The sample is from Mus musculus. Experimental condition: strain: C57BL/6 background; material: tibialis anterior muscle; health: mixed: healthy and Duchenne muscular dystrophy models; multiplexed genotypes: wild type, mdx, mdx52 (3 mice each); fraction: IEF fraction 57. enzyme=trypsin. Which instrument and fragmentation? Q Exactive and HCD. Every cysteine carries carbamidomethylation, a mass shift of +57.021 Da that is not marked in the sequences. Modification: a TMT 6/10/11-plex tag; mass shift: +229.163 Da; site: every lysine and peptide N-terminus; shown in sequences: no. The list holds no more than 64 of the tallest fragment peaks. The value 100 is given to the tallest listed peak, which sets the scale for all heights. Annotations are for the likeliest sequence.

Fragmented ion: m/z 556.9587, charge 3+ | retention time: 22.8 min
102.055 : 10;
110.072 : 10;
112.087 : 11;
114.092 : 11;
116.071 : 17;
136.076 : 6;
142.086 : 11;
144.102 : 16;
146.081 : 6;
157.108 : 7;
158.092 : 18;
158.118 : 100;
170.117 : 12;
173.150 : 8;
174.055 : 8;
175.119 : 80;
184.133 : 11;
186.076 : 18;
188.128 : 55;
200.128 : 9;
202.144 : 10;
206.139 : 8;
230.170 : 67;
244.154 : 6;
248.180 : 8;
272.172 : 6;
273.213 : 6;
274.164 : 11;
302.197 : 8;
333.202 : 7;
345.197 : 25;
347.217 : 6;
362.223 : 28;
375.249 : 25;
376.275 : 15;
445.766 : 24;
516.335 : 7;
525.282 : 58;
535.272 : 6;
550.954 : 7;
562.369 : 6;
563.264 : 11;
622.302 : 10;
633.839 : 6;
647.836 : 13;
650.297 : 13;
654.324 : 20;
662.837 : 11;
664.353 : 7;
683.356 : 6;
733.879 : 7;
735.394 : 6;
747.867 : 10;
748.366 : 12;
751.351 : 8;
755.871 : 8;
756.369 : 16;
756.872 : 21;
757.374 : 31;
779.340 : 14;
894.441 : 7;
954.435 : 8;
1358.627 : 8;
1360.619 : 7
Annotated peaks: 175.119 -> y1 +R | 445.766 -> y6^2 | 662.837 -> y9^2 +W(diox)SE | 345.197 -> b1 +D | 563.264 -> b2 +W(diox) | 650.297 -> b3 +S | 779.340 -> b4 +E | 647.836 -> b7^2 +TGK | 683.356 -> b8^2 +A | 157.108 -> y1-H2O | 158.092 -> y1-NH3 | 654.324 -> y9-NH3^2 | 535.272 -> a2 | 622.302 -> a3 | 550.954 -> precursor-H2O^3 | 516.335 -> internal TGK | 102.055 -> E immonium | 112.087 -> R-NH3 immonium | 230.170 -> intact tag
Call: DW(diox)SETGKAER
How sure: 0.90
Modified residues: dioxidation on W2; Molecular formula: C65[13C]8H115N17[15N]2O25; Error: +1.3 ppm; Bonds covered: 7 of 9; Source protein: Carnosine N-methyltransferase (Carnmt1, Q80UY1); Taxon: Mus musculus